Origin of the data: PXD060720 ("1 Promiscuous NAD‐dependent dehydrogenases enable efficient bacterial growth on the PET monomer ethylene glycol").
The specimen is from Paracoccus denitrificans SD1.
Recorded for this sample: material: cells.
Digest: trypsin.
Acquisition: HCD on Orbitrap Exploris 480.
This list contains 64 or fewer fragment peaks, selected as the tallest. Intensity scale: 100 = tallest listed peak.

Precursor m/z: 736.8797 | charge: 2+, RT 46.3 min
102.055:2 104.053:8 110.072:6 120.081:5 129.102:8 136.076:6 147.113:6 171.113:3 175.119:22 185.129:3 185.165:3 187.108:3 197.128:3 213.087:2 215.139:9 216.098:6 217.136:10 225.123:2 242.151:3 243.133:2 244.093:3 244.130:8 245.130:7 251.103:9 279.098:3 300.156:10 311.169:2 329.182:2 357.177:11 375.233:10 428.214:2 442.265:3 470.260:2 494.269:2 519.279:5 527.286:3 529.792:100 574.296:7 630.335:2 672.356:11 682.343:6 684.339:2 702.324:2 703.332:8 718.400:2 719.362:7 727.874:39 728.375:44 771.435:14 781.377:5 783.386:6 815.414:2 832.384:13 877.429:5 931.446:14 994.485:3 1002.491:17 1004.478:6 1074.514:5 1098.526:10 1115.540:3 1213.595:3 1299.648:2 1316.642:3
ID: ELGDMRPVAELSR
Probability: 99%
PTMs: none
Calculated monoisotopic mass: 1471.7453 Da
Mass error: -0.3 ppm
Bond coverage: 7 of 12
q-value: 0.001
Protein match: Tetratricopeptide TPR_2 repeat protein (Pden_0424, A1AZ44)
Location: 386-398
Species: Paracoccus denitrificans
Neutral mass: 1471.745 Da
Explained peaks: 102.055 [a1], 104.053 [Imm-M], 171.113 [internal-LG], 175.119 [y1], 197.128 [internal-PV], 215.139 [a2], 225.123 [b2-H2O], 243.133 [b2], 300.156 [b3], 329.182 [y6-NH3(2+)], 375.233 [y3], 529.792 [y9(2+)], 672.356 [y12(2+)], 702.324 [b6], 727.874 [prec-H2O(2+)], 728.375 [prec-NH3(2+)], 771.435 [y7], 1098.526 [b10], 1213.595 [y11-NH3]